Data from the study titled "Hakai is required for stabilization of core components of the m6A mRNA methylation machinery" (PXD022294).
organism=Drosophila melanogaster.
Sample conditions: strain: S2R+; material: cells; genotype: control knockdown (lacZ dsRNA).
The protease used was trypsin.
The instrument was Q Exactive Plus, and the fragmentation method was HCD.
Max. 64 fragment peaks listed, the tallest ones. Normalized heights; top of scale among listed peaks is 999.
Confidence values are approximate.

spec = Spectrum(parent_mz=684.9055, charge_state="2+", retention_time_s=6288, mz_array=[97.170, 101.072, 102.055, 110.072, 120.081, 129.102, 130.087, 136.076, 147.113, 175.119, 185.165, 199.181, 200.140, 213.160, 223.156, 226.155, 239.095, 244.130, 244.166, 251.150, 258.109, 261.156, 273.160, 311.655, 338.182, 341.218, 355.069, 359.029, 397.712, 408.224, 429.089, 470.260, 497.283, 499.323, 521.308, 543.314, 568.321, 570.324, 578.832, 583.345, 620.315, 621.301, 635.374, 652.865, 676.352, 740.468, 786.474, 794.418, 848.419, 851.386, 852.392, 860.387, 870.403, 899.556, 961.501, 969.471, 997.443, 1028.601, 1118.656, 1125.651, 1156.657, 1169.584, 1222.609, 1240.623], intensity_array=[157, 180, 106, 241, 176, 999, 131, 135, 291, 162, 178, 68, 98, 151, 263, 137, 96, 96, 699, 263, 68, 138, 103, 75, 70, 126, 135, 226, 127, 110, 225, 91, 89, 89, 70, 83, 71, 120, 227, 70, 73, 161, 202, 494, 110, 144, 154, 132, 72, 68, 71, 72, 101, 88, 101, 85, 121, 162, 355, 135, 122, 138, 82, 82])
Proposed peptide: VLQELKEATLPK
Match confidence: 99%
Runners-up: nothing close
Formula: C62H109N15O19
Explained intensity: 43%
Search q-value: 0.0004
From protein: Relative of woc, isoform C (row, A0A0B4KER0)
Organism: Drosophila melanogaster
Neutral mass: 1367.796 Da
Interpreted peaks: 147.113 -> y1 +K | 244.166 -> y2 +P | 786.474 -> y7 | 899.556 -> y8 +L | 1028.601 -> y9 +E | 1156.657 -> y10 +Q | 578.832 -> y10²⁺ | 635.374 -> y11²⁺ +L | 213.160 -> b2 +VL | 341.218 -> b3 +Q | 470.260 -> b4 +E | 583.345 -> b5 +L | 1125.651 -> b10 | 129.102 -> y1-H2O | 130.087 -> y1-NH3 | 226.155 -> y2-H2O | 570.324 -> y10-NH3²⁺ | 185.165 -> a2 | 101.072 -> Q immonium | 102.055 -> E immonium